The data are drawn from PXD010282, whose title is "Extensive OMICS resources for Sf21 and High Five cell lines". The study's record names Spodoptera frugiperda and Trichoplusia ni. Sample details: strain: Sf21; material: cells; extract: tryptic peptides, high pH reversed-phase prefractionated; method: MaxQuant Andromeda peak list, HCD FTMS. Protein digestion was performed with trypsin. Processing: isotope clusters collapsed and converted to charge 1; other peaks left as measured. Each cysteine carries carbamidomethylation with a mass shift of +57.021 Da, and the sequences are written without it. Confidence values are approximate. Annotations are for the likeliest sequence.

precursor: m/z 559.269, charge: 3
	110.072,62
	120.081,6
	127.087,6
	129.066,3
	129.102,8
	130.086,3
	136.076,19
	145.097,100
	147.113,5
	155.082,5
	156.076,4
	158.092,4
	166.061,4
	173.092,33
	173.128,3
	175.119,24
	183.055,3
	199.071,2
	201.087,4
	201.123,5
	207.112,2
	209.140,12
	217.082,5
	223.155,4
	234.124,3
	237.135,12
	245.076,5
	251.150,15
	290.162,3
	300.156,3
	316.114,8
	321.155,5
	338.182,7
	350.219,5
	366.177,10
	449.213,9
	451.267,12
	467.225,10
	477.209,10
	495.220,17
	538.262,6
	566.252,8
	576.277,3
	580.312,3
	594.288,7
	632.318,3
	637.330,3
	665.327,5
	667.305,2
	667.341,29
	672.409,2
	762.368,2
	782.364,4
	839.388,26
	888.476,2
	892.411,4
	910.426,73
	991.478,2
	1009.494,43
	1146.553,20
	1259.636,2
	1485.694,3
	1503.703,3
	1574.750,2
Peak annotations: 110.072 (imm. H), 129.066 (internal AG), 136.076 (imm. Y), 145.097 (a2), 155.082 (b2-H2O), 158.092 (y1-NH3), 173.092 (b2), 175.119 (y1), 199.071 (internal SE-H2O), 201.087 (internal AE), 209.140 (internal HV-CO), 217.082 (internal SE), 223.155 (internal LH-CO), 237.135 (internal HV), 245.076 (internal ED), 251.150 (internal LH), 316.114 (internal AED), 321.155 (y2-NH3), 338.182 (y2), 350.219 (internal LHV), 366.177 (internal DLH), 451.267 (y3), 495.220 (internal EDLH), 580.312 (y4), 667.305 (b6), 667.341 (y5), 782.364 (y6), 839.388 (y7), 892.411 (y8-H2O), 910.426 (y8), 991.478 (y9-H2O), 1009.494 (y9), 1146.553 (y10), 1259.636 (y11), 1485.694 (y13-H2O), 1503.703 (y13), 1574.750 (y14)
Top candidate: TAEDLHVAGDSELYR
Conf.: almost certain
Molecular formula: C71H110N20O27
Calculated mass: 1674.7849 Da
Share of listed intensity explained: 82%
Bonds covered: 13 of 14
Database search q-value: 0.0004
Observed mass: 1674.785 Da
Residues whose order the peaks leave open: E3-D4